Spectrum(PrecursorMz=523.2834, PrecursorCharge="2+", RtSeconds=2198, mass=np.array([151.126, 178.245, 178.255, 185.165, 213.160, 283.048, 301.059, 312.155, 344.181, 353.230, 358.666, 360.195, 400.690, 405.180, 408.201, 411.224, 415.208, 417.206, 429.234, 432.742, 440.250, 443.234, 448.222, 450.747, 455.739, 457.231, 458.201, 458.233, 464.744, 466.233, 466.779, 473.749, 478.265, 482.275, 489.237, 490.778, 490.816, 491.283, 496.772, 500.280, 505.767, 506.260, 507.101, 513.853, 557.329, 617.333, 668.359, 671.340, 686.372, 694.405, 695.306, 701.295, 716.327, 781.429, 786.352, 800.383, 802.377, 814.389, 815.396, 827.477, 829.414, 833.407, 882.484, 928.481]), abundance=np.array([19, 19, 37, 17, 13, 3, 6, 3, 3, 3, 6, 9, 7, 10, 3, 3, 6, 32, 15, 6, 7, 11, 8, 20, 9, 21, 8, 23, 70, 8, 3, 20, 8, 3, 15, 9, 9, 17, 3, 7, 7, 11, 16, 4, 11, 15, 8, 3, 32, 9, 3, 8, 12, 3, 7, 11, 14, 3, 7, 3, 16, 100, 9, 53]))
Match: VLM(ox)EKPDVV
Reliability: 0.99
Mods: oxidation on M3
Formula: C46H80N10O15S
Monoisotopic mass: 1044.5525 Da
Backbone bonds with an ion: 7 of 8
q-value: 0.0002
Protein: Probable ATP-dependent RNA helicase DDX56 (DDX56, Q9NY93)
Position in protein: 130-138
Organism: Homo sapiens
Observed mass: 1044.552 Da
Order not fixed by the main ion series: P6-D7
Marked peaks: 833.407 (y7), 464.744 (b8(2+)), 928.481 (b8), 686.372 (y6), 417.206 (y7(2+)), 473.749 (y8(2+)), 185.165 (a2), 491.283 (prec-CH4SO(2+)), 829.414 (b7), 489.237 (b4), 429.234 (y4), 617.333 (b5), 213.160 (b2), 557.329 (y5), 405.180 (int. M(ox)EK), 360.195 (b3), 455.739 (b8-H2O(2+)), 668.359 (y6-H2O), 440.250 (int. KPDV), 815.396 (y7-H2O), 415.208 (b7(2+)), 408.201 (y7-H2O(2+)), 411.224 (y4-H2O), 312.155 (int. PDV)

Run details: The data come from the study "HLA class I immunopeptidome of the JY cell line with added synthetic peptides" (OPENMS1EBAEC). Species of origin: Homo sapiens. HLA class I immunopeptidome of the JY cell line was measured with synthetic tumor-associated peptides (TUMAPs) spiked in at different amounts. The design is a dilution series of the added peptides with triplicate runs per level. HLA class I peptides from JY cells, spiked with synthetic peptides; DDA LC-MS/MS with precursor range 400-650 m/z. Sample conditions: strain: JY cell line. Which protease was used? None; the peptides were measured undigested. Ion dissociation was performed by CID.